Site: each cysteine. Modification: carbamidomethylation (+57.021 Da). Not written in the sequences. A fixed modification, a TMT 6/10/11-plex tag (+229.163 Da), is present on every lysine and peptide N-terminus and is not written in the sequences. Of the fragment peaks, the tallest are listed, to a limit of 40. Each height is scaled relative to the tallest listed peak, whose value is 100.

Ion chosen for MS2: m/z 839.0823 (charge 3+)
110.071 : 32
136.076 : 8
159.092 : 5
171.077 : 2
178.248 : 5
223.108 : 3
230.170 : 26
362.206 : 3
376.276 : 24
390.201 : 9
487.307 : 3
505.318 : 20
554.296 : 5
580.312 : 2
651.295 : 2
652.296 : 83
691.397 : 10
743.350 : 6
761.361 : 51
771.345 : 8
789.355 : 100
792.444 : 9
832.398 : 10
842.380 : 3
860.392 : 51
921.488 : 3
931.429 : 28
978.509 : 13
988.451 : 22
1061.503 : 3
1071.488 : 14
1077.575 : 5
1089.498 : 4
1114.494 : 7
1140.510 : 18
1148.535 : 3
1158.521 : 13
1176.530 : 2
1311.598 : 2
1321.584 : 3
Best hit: CFDHAAGTSYVVGETWEK (0.99)
Elemental formula: C107[13C]8H169N25[15N]2O34S; Theoretical neutral mass: 2514.2255 Da; Intensity explained: 92%; Bonds covered: 15 of 17; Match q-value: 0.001; Protein: Fibronectin (FN1, P02751); Protein positions: 186-203; Observed mass: 2514.225 Da
Fragment annotation:
110.071 : 32 = imm. H
136.076 : 8 = imm. Y
159.092 : 5 = imm. W
171.077 : 2 = none
178.248 : 5 = none
223.108 : 3 = none
230.170 : 26 = whole tag
362.206 : 3 = a1
376.276 : 24 = y1
390.201 : 9 = b1
487.307 : 3 = y2-H2O
505.318 : 20 = y2
554.296 : 5 = none
580.312 : 2 = y8-NH3++
651.295 : 2 = none
652.296 : 83 = b3
691.397 : 10 = y3
743.350 : 6 = none
761.361 : 51 = a4
771.345 : 8 = b4-H2O
789.355 : 100 = b4
792.444 : 9 = y4
832.398 : 10 = a5
842.380 : 3 = b5-H2O
860.392 : 51 = b5
921.488 : 3 = y5
931.429 : 28 = b6
978.509 : 13 = y6
988.451 : 22 = b7
1061.503 : 3 = a8
1071.488 : 14 = b8-H2O
1077.575 : 5 = y7
1089.498 : 4 = b8
1114.494 : 7 = none
1140.510 : 18 = none
1148.535 : 3 = a9
1158.521 : 13 = b9-H2O
1176.530 : 2 = b9
1311.598 : 2 = none
1321.584 : 3 = b10-H2O

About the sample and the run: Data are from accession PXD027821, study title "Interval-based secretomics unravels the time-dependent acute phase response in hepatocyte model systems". The specimen is from Homo sapiens. The proteins had been digested by trypsin. Run on Q Exactive.